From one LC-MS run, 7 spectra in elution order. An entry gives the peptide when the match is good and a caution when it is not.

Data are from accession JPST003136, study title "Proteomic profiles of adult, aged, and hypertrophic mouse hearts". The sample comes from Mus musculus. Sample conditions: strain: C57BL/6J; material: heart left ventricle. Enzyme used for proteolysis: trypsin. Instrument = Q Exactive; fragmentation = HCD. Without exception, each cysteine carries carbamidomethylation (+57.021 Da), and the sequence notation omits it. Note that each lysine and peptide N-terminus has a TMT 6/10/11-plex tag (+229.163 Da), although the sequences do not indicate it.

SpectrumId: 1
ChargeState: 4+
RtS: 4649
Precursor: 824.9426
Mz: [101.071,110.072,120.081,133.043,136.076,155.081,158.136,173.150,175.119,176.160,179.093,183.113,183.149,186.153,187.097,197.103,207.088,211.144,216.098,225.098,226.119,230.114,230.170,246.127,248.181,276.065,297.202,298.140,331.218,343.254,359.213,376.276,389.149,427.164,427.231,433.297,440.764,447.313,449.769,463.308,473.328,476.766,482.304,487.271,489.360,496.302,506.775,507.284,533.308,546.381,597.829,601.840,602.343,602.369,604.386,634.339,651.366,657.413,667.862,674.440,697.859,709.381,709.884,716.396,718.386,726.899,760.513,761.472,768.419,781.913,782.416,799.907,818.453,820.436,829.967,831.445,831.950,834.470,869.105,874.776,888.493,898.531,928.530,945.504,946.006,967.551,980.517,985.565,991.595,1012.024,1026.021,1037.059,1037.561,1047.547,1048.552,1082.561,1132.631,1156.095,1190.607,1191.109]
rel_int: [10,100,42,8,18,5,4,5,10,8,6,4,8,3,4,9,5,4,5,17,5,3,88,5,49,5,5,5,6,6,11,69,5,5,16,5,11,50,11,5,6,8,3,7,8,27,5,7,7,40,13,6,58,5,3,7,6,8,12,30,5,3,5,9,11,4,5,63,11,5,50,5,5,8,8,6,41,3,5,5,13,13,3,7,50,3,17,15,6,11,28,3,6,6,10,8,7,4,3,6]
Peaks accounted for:
| m/z | ion |
|---|---|
| 376.276 | y1 +K |
| 447.313 | y2 +A |
| 546.381 | y3 +V |
| 674.440 | y4 +Q |
| 761.472 | y5 +S |
| 898.531 | y6 +H |
| 449.769 | y6^2 |
| 985.565 | y7 +S |
| 1132.631 | y8 +F |
| 359.213 | b1 +E |
| 487.271 | b2 +Q |
| 634.339 | b3 +F |
| 991.595 | b4 +K |
| 496.302 | b4^2 |
| 602.343 | b6^2 +PD |
| 667.862 | b7^2 +M |
| 718.386 | b8^2 +T |
| 782.416 | b9^2 +Q |
| 831.950 | b10^2 +V |
| 888.493 | b11^2 +L |
| 946.006 | b12^2 +D |
| 1026.021 | b13^2 +C |
| 1082.561 | b14^2 +I |
| 1156.095 | b15^2 +F |
| 874.776 | b18^3 +SHS |
| 657.413 | y4-17 |
| 440.764 | y6-18^2 |
| 967.551 | y7-18 |
| 709.381 | b8-18^2 |
| 1190.607 | b16-18^2 |
| 1191.109 | b16-17^2 |
| 331.218 | a1 |
| 820.436 | precursor-17^4 |
| 197.103 | int(SH-28) |
| 207.088 | int(SH-18) |
| 216.098 | int(SQ) |
| 225.098 | int(SH) |
| 230.114 | int(TQ) |
| 276.065 | int(DC) |
| 389.149 | int(LDC) |
| 101.071 | Imm-Q |
| 110.072 | Imm-H |
| 120.081 | Imm-F |
| 133.043 | Imm-C(cam) |
| 230.170 | intact tag |
| 709.884 | b8-18^2 iso1 |
First choice: EQFKPDMTQVLDCIFSHSQVAK as its M+1 isotope 99%
Backbone bonds with an ion: 20 of 21
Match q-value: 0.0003
Residues whose order the peaks leave open: P5-D6

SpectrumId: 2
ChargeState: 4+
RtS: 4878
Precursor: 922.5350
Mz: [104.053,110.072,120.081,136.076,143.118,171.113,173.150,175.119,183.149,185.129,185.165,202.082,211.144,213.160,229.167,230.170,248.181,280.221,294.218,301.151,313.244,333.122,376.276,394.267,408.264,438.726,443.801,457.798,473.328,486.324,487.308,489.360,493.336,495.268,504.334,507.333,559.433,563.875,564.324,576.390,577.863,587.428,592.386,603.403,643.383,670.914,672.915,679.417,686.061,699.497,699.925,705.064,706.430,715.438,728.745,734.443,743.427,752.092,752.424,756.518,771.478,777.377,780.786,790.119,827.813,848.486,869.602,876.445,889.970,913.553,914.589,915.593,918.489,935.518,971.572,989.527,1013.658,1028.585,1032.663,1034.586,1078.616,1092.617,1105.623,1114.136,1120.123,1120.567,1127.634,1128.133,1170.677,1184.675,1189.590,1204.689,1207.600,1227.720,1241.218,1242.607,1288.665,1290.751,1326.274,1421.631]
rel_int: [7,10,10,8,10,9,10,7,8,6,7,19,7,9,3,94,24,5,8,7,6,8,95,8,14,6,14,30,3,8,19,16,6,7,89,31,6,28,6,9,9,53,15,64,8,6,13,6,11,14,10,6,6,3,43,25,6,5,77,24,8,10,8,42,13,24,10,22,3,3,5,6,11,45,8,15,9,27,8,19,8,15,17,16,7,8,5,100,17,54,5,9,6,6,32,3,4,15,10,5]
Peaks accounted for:
| m/z | ion |
|---|---|
| 376.276 | y1 +K |
| 504.334 | y2 +Q |
| 603.403 | y3 +V |
| 734.443 | y4 +M |
| 848.486 | y5 +N |
| 935.518 | y6 +S |
| 1034.586 | y7 +V |
| 1105.623 | y8 +A |
| 1204.689 | y9 +V |
| 587.428 | b1 +K |
| 294.218 | b1^2 |
| 408.264 | b3^2 +PM |
| 914.589 | b4 +V |
| 457.798 | b4^2 |
| 1013.658 | b5 +V |
| 507.333 | b5^2 |
| 563.875 | b6^2 +L |
| 592.386 | b7^2 +G |
| 679.417 | b9^2 +SS |
| 771.478 | b11^2 +AL |
| 913.553 | b13^2 +QR |
| 1028.585 | b15^2 +DD |
| 686.061 | b15^3 |
| 705.064 | b16^3 +G |
| 1092.617 | b17^2 +A |
| 728.745 | b17^3 |
| 1128.133 | b18^2 +A |
| 752.424 | b18^3 |
| 1184.675 | b19^2 +I |
| 790.119 | b19^3 |
| 1241.218 | b20^2 +L |
| 827.813 | b20^3 |
| 1290.751 | b21^2 +V |
| 1326.274 | b22^2 +A |
| 486.324 | y2-18 |
| 487.308 | y2-17 |
| 918.489 | y6-17 |
| 1120.123 | y19-18^2 |
| 559.433 | a1 |
| 143.118 | int(LG-28) |
| 171.113 | int(LG) |
| 185.129 | int(AL) |
| 185.165 | int(VL-28) |
| 202.082 | int(SN) |
| 213.160 | int(VL) |
| 301.151 | int(VSN) |
| 333.122 | int(SNM) |
| 104.053 | Imm-M |
| 230.170 | intact tag |
| 915.593 | b4 iso1 |
First choice: KPMVVLGSSALQRDDGAAILVAVSNMVQK as its M+2 isotope 99%
Backbone bonds with an ion: 23 of 28
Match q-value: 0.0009
Residues whose order the peaks leave open: P2-M3, A10-L11, Q12-R13

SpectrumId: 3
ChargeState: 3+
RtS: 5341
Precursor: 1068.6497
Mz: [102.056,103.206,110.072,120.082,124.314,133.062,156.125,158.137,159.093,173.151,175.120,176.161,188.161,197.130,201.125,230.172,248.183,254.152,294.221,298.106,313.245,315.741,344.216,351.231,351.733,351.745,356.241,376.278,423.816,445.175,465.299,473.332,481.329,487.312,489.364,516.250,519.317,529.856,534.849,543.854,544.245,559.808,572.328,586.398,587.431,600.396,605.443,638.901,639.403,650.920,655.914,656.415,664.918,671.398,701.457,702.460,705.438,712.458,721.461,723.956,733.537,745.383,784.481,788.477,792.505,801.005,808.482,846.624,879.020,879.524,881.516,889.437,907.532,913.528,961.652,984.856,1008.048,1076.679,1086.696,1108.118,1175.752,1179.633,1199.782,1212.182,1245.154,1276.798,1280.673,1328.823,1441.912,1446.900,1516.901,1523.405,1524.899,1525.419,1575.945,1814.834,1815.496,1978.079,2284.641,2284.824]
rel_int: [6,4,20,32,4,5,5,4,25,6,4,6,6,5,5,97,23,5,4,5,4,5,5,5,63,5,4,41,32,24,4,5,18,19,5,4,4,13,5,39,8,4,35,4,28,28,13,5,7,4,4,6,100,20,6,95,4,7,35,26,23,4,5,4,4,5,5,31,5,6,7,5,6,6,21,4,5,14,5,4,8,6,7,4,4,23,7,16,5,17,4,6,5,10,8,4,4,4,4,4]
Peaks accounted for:
| m/z | ion |
|---|---|
| 376.278 | y1 +K |
| 733.537 | y2 +K |
| 846.624 | y3 +I |
| 423.816 | y3^2 |
| 961.652 | y4 +D |
| 481.329 | y4^2 |
| 1076.679 | y5 +D |
| 1175.752 | y6 +V |
| 1276.798 | y7 +T |
| 638.901 | y7^2 |
| 1446.900 | y9 +GL |
| 723.956 | y9^2 |
| 1575.945 | y10 +E |
| 788.477 | y10^2 |
| 881.516 | y11^2 +W |
| 587.431 | b1 +K |
| 294.221 | b1^2 |
| 702.460 | b2 +N(+0.98) |
| 351.733 | b2^2 |
| 487.312 | b5^2 +GLT |
| 1086.696 | b6 +L |
| 543.854 | b6^2 |
| 1199.782 | b7 +I |
| 600.396 | b7^2 |
| 1328.823 | b8 +E |
| 664.918 | b8^2 |
| 1441.912 | b9 +L |
| 721.461 | b9^2 |
| 879.020 | b11^2 +WE |
| 907.532 | b12^2 +G |
| 534.849 | b6-18^2 |
| 655.914 | b8-18^2 |
| 712.458 | b9-18^2 |
| 201.125 | int(TV) |
| 102.056 | Imm-E |
| 159.093 | Imm-W |
| 230.172 | intact tag |
| 639.403 | y7^2 iso1 |
| 656.415 | b8-18^2 iso1 |
| 879.524 | b11^2 iso1 |
First choice: KN(+0.98)GLTLIELWEGLTVDDIKK as its M+1 isotope 90%
Backbone bonds with an ion: 17 of 19
Residues whose order the peaks leave open: G3-T5

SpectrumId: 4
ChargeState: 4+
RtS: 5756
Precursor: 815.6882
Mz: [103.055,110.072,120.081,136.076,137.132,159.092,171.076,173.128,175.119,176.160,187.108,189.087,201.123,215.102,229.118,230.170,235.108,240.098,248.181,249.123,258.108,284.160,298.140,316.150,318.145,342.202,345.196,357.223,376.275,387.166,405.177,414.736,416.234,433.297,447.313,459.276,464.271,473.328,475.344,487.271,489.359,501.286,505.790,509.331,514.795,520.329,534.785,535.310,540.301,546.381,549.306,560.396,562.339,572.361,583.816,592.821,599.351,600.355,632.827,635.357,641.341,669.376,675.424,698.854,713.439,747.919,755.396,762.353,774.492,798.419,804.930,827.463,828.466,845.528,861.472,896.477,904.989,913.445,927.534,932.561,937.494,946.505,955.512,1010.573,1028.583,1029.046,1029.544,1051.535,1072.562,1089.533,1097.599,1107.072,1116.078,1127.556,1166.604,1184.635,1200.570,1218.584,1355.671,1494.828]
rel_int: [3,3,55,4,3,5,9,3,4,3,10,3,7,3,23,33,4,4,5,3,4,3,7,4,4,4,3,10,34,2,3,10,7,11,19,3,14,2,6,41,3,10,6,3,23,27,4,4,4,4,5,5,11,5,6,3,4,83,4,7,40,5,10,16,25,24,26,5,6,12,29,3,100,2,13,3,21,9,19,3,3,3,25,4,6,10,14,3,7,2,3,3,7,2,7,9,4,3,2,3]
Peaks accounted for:
| m/z | ion |
|---|---|
| 376.275 | y1 +K |
| 433.297 | y2 +G |
| 520.329 | y3 +S |
| 635.357 | y4 +D |
| 798.419 | y5 +Y |
| 534.785 | y7^2 +NR |
| 641.341 | y9^2 +NV |
| 698.854 | y10^2 +D |
| 755.396 | y11^2 +L |
| 804.930 | y12^2 +V |
| 861.472 | y13^2 +L |
| 904.989 | y14^2 +S |
| 955.512 | y15^2 +T |
| 1029.046 | y16^2 +F |
| 1072.562 | y17^2 +S |
| 1116.078 | y18^2 +S |
| 1166.604 | y19^2 +T |
| 345.196 | b1 +D |
| 416.234 | b2 +A |
| 487.271 | b3 +A |
| 600.355 | b4 +I |
| 713.439 | b5 +I |
| 828.466 | b6 +D |
| 927.534 | b7 +V |
| 1028.583 | b8 +T |
| 937.494 | y6-17 |
| 1051.535 | y7-17 |
| 632.827 | y9-17^2 |
| 896.477 | y14-17^2 |
| 946.505 | y15-18^2 |
| 1107.072 | y18-18^2 |
| 1010.573 | b8-18 |
| 1097.599 | b9-18 |
| 1184.635 | b10-18 |
| 459.276 | a3 |
| 572.361 | a4 |
| 171.076 | int(TS-18) |
| 173.128 | int(VT-28) |
| 187.108 | int(DV-28) |
| 189.087 | int(TS) |
| 201.123 | int(VT) |
| 215.102 | int(DV) |
| 229.118 | int(ID) |
| 235.108 | int(SF) |
| 249.123 | int(FT) |
| 298.140 | int(DVT-18) |
| 316.150 | int(DVT) |
| 342.202 | int(IID) |
| 120.081 | Imm-F |
| 136.076 | Imm-Y |
| 230.170 | intact tag |
| 1029.544 | y16^2 iso1 |
First choice: DAAIIDVTSSFTSLVLDNVNRYDSGK as its M+1 isotope 99%
Backbone bonds with an ion: 23 of 25
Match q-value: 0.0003
Residues whose order the peaks leave open: N18-V19, N20-R21

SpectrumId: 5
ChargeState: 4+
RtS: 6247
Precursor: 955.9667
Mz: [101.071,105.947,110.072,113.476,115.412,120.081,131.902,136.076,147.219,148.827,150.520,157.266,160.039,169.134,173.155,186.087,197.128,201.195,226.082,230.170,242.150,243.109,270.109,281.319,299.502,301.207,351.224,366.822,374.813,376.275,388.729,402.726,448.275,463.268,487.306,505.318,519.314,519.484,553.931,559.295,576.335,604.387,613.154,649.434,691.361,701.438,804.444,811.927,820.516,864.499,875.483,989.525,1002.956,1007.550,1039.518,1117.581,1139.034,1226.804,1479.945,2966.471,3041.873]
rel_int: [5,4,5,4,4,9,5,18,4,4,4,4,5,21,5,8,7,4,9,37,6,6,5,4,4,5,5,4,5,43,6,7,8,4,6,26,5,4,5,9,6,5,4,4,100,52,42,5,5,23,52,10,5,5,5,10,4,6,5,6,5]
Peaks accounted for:
| m/z | ion |
|---|---|
| 376.275 | y1 +K |
| 505.318 | y2 +E |
| 487.306 | b3 +SGI |
| 989.525 | b7 |
| 1117.581 | b8 +Q |
| 101.071 | Imm-Q |
| 120.081 | Imm-F |
| 136.076 | Imm-Y |
| 230.170 | intact tag |
First choice: SGIQNM(+15.99)LQFYIPEVEGVEQVMDDDESDEK as its M+2 isotope 60%

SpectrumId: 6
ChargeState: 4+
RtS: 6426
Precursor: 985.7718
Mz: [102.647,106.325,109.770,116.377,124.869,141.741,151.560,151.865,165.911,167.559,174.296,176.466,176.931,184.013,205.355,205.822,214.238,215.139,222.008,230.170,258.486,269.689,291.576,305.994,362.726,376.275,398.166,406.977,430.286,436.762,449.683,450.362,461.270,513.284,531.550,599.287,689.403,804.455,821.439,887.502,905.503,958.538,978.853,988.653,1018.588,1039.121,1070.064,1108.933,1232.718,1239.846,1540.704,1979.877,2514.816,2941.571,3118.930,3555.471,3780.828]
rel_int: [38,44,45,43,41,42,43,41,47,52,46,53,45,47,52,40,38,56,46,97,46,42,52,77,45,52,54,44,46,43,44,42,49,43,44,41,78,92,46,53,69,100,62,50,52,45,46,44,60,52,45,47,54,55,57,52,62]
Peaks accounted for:
| m/z | ion |
|---|---|
| 804.455 | y8 |
| 905.503 | y9 +T |
| 1018.588 | y10 +I |
| 1232.718 | y12 +TL |
| 430.286 | b2 +SL |
| 689.403 | b5 +AST |
| 887.502 | b7 +PT |
| 958.538 | b8 +A |
| 230.170 | intact tag |
First choice: SLASTPTAPSNPAAPDNAAQEELMITLITGLASLTSR as its M+1 isotope 50%

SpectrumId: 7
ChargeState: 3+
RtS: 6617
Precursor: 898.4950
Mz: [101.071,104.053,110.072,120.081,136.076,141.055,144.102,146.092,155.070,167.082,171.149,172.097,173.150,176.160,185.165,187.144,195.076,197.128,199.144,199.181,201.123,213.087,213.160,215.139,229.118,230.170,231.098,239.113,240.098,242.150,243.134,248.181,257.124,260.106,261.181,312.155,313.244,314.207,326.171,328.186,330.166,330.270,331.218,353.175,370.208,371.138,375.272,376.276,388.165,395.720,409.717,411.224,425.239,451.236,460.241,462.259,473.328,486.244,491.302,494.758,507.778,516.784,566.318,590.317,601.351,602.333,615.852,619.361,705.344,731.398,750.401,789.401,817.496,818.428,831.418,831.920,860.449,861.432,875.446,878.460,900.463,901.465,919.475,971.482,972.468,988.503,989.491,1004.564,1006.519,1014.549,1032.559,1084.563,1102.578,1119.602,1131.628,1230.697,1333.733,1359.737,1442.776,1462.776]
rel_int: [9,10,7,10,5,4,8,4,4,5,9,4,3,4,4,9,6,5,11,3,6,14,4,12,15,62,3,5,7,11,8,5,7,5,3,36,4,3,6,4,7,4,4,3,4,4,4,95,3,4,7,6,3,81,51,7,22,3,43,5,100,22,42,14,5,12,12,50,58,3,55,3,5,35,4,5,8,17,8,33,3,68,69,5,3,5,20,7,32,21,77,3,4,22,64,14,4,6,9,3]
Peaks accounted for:
| m/z | ion |
|---|---|
| 376.276 | y1 +K |
| 491.302 | y2 +D |
| 619.361 | y3 +Q |
| 750.401 | y4 +M |
| 878.460 | y5 +Q |
| 1006.519 | y6 +Q |
| 1119.602 | y7 +L |
| 1333.733 | y9 +TL |
| 1462.776 | y10 +E |
| 331.218 | b1 +T |
| 462.259 | b2 +M |
| 590.317 | b3 +Q |
| 705.344 | b4 +D |
| 818.428 | b5 +I |
| 919.475 | b6 +T |
| 1032.559 | b7 +L |
| 1131.628 | b8 +V |
| 1230.697 | b9 +V |
| 1359.737 | b10 +E |
| 601.351 | y3-18 |
| 602.333 | y3-17 |
| 860.449 | y5-18 |
| 861.432 | y5-17 |
| 988.503 | y6-18 |
| 989.491 | y6-17 |
| 494.758 | y6-18^2 |
| 1102.578 | y7-17 |
| 901.465 | b6-18 |
| 1014.549 | b7-18 |
| 1442.776 | b11-18 |
| 1004.564 | a7 |
| 171.149 | int(VV-28) |
| 185.165 | int(LV-28) |
| 187.144 | int(IT-28) |
| 197.128 | int(IT-18) |
| 199.144 | int(VV) |
| 201.123 | int(DI-28) |
| 213.087 | int(ET-18) |
| 213.160 | int(LV) |
| 215.139 | int(IT) |
| 229.118 | int(DI) |
| 231.098 | int(ET) |
| 242.150 | int(LQ) |
| 257.124 | int(QQ) |
| 260.106 | int(MQ) |
| 312.155 | int(DIT-18) |
| 314.207 | int(TLV) |
| 328.186 | int(VVE) |
| 330.166 | int(DIT) |
| 370.208 | int(LQQ) |
| 388.165 | int(QQM) |
| 101.071 | Imm-Q |
| 104.053 | Imm-M |
| 230.170 | intact tag |
First choice: TMQDITLVVETLLQQMQDK as its M+1 isotope 99%
Backbone bonds with an ion: 17 of 18
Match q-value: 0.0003
Residues whose order the peaks leave open: T11-L12